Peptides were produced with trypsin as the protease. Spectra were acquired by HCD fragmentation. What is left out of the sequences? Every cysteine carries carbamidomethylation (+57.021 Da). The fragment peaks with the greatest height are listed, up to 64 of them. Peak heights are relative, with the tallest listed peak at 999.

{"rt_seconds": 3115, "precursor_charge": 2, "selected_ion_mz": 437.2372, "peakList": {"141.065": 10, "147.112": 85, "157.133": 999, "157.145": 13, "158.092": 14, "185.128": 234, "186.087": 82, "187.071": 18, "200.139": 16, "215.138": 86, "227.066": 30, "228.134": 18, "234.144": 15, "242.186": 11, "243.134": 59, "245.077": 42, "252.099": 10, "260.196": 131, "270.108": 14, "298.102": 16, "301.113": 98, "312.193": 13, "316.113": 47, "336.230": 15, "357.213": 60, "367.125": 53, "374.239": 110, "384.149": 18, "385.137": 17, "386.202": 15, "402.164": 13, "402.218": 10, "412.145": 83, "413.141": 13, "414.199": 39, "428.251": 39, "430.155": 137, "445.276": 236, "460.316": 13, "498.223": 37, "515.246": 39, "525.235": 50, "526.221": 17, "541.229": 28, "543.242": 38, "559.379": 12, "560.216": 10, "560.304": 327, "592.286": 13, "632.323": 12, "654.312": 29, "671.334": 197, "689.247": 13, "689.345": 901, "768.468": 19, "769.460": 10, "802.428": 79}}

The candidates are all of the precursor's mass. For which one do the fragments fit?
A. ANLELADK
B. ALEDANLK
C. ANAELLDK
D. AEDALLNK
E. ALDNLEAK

ALEDANLK, option B. Matched b and y ions per candidate: 3 for A, 8 for B, 3 for C, 4 for D and 5 for E.

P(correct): 0.99
Fragment annotation: 147.112 (y1 +K), 260.196 (y2 +L), 374.239 (y3 +N), 445.276 (y4 +A), 560.304 (y5 +D), 689.345 (y6 +E), 802.428 (y7 +L), 185.128 (b2 +AL), 242.186 (y2-H2O), 357.213 (y3-NH3), 428.251 (y4-NH3), 671.334 (y6-H2O), 157.133 (a2), 158.092 (internal AN-CO), 186.087 (internal AN), 187.071 (internal DA), 200.139 (internal NL-CO), 215.138 (internal LE-CO), 227.066 (internal ED-H2O), 228.134 (internal NL), 243.134 (internal LE), 245.077 (internal ED), 298.102 (internal EDA-H2O), 301.113 (internal DAN), 316.113 (internal EDA), 414.199 (internal DANL), 430.155 (internal EDAN)